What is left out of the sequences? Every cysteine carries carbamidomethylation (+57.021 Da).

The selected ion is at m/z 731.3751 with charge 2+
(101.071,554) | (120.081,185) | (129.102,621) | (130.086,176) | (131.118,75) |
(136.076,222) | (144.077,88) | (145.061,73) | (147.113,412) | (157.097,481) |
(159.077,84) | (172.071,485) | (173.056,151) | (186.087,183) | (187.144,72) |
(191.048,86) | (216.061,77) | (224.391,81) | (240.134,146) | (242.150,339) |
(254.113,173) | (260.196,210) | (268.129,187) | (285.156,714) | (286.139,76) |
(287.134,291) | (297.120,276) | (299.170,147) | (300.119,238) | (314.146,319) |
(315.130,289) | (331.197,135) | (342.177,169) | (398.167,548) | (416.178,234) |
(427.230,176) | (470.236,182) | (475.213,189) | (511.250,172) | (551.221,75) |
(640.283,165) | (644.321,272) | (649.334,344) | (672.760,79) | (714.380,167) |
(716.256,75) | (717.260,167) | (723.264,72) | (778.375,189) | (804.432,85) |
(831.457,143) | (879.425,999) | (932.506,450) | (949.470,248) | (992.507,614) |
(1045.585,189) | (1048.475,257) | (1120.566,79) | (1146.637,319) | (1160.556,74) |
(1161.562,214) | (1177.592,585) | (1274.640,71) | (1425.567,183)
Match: (+43.01)-LQGQITEGSNMIK (99%)
Molecular formula: C60H104N18O22S | Precursor error: +4.3 ppm | Protein's organism: Homo sapiens | Observed mass: 1460.736 Da
Matched peaks: imm Q 101.07 | a1 129.10 | y1-NH3 130.09 | int. GS 145.06 | y1 147.11 | b1 157.10 | int. QG 186.09 | int. QI 242.15 | y2 260.20 | b2-NH3 268.13 | b2 285.16 | int. GQI 299.17 | int. QGQ 314.15 | b3 342.18 | int. QGQI 427.23 | b4 470.24 | y12-H2O++ 644.32 | y6 649.33 | y7 778.38 | y8 879.43 | y9 992.51 | y10 1120.57 | y11-NH3 1160.56 | y11 1177.59

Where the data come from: Species: Homo sapiens. Sample conditions: material: cells; strain: 143B.TK- and its rho0 derivative (mixed); method: SILAC labelling, Q Exactive; silac mix: rho0 cells versus parental 143B.TK- cells. Proteolysis: trypsin. The fragmentation method was HCD.